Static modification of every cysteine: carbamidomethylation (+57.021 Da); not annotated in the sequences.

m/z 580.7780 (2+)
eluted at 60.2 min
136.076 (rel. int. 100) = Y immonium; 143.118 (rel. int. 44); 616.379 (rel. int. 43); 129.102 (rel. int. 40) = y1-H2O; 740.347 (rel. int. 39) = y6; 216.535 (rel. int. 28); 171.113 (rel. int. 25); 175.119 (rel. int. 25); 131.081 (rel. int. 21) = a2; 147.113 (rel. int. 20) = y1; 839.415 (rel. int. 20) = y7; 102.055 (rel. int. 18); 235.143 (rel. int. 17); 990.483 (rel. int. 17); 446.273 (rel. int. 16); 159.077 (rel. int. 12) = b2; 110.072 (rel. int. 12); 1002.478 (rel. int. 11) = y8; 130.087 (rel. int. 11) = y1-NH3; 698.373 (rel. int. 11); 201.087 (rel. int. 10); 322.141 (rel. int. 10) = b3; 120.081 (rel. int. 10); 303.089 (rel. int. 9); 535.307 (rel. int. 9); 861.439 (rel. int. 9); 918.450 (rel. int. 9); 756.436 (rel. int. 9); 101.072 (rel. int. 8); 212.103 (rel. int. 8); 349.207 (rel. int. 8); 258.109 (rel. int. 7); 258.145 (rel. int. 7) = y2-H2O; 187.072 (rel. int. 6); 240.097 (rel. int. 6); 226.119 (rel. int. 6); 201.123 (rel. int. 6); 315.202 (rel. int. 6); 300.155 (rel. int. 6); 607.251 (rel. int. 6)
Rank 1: SAYVSYDVQ[+0.9840]K, 75%
Observed mass: 1159.541 Da

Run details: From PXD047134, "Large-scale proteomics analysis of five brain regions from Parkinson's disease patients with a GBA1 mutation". Taxonomy: Homo sapiens. Experimental condition: material: brain tissue; clinical group: idiopathic Parkinson's disease. Cleaved with trypsin. Recorded with HCD fragmentation (instrument: Q Exactive HF).